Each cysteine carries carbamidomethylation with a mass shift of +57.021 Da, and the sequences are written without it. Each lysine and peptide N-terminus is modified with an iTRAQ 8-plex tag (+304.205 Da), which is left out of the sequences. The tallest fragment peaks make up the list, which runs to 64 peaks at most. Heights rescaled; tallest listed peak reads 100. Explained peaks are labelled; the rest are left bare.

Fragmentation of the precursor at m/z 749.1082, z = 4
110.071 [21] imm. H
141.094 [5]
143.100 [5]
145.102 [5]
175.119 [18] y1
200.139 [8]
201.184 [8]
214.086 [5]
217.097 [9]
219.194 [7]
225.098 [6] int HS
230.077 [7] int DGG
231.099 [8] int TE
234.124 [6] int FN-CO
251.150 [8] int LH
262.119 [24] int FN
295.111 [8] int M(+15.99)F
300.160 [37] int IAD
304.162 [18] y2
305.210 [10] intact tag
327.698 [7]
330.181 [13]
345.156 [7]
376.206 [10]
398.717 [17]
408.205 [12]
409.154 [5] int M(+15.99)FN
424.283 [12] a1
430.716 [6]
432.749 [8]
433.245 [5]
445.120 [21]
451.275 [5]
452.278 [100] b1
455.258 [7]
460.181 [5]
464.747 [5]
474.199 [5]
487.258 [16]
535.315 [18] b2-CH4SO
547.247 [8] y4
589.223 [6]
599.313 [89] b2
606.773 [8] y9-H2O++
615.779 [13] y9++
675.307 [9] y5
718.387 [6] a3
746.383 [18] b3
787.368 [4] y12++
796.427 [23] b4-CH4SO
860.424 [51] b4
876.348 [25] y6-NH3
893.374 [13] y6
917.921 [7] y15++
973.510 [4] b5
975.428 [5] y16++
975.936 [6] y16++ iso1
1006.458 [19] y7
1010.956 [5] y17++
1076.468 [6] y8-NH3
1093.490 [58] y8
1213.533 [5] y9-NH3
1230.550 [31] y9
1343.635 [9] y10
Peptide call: FM(+15.99)FNIADGGFTELHSLW(+31.99)QNEER - highly likely, 90%
Modifications: oxidation on M2 and dioxidation on W17; Calculated monoisotopic mass: 2992.3968 Da; Matched intensity: 78%; Bond coverage: 17 of 21; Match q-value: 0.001; Protein: Chromodomain-helicase-DNA-binding protein 4 (Chd4, E9PU01); Residues: 1712-1733; Precursor neutral mass: 2992.404 Da; Order not fixed by the main ion series: G8-F10, T11-E12, N19-E20

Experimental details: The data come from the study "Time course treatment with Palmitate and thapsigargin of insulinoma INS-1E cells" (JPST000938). Organism(s): Rattus rattus. Sample conditions: material: INS-1E insulinoma cells; strain: INS-1E. Digestion was done with trypsin. Mass spectrometer: LTQ Orbitrap Velos. Fragmentation method: HCD.